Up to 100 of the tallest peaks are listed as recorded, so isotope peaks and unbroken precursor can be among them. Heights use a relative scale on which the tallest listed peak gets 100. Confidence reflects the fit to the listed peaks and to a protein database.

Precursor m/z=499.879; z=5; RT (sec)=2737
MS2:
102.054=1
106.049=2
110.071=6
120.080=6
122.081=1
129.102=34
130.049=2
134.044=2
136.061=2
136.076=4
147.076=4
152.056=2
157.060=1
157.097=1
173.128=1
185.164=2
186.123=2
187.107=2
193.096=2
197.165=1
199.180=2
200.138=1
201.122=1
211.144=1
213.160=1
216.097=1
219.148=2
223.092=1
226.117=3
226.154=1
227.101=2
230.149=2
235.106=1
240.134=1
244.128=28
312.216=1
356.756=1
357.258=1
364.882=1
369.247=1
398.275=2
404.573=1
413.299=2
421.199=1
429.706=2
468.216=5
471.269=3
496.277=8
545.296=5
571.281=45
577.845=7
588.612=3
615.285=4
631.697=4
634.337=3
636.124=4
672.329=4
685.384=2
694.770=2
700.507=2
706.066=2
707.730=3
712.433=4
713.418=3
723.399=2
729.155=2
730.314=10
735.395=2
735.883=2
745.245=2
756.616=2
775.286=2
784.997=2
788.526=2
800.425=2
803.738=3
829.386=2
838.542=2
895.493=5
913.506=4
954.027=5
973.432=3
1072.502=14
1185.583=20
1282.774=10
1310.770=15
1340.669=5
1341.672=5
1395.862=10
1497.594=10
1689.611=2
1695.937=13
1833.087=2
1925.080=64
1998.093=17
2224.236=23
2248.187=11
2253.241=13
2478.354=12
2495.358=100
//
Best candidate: GRLEDTKLIKGVIVDKDFSHPQ
ID confidence: 99%
PTMs: none; Backbone bonds with an ion: 16 of 21; From protein: T-complex protein 1 subunit epsilon (CCT5, F1MWD3); Position in protein: 217-238; Species: Bos taurus
Peaks accounted for:
2495.358  precursor
1925.080  y_17
571.281  b_5
129.102  int(GV-28)
244.128  y_2
1185.583  y_10
1310.770  b_12
1072.502  y_9
1695.937  y_15
730.314  y_6
1282.774  a_12
496.277  precursor-18^5
577.845  b_10^2
120.080  immonium F
110.071  immonium H
1341.672  y_12
468.216  y_4
895.493  b_8-18
672.329  b_6
147.076  y_1
913.506  b_8
615.285  y_5
712.433  b_13^2
973.432  y_8
226.117  y_2-18
230.149  int(TK)
227.101  y_2-17
735.395  y_13^2
800.425  b_7
130.049  y_1-17
429.706  y_7^2
185.164  int(VI-28)
186.123  int(KG)
398.275  int(IKGV)
102.054  immonium E
235.106  int(FS)
404.573  b_11^3
213.160  int(VI)
421.199  y_7-17^2
157.097  int(GV)
369.247  int(GVIV)

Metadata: Species: Bos taurus. The experiment did not involve protease digestion of the sample.